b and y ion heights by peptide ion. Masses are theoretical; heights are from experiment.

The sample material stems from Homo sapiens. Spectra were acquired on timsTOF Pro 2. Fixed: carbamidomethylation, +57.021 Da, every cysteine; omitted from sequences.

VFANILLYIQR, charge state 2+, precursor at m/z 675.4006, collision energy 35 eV
[247.144] 50 b2+
[303.178] 10 y2+
[318.181] 56 b3+
[416.262] 25 y3+
[432.224] 28 b4+
[545.308] 67 b5+
[579.325] 92 y4+
[658.392] 44 b6+
[692.409] 91 y5+
[771.476] 28 b7+
[805.493] 100 y6+
[918.577] 47 y7+
[1032.620] 21 y8+
[1103.657] 27 y9+

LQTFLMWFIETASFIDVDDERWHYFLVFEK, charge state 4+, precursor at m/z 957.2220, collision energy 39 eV
[242.150] 100 b2+
[423.224] 70 y3+
[490.266] 50 b4+
[603.350] 26 b5+
[734.391] 70 b6+
[920.470] 22 b7+
[999.473] 24 y15++
[1208.584] 61 y19++

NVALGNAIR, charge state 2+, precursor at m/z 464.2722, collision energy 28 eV
[214.119] 41 b2+
[285.156] 23 b3+
[359.240] 18 y3+
[473.283] 23 y4+
[530.305] 53 y5+
[643.389] 71 y6+
[714.426] 100 y7+
[813.494] 11 y8+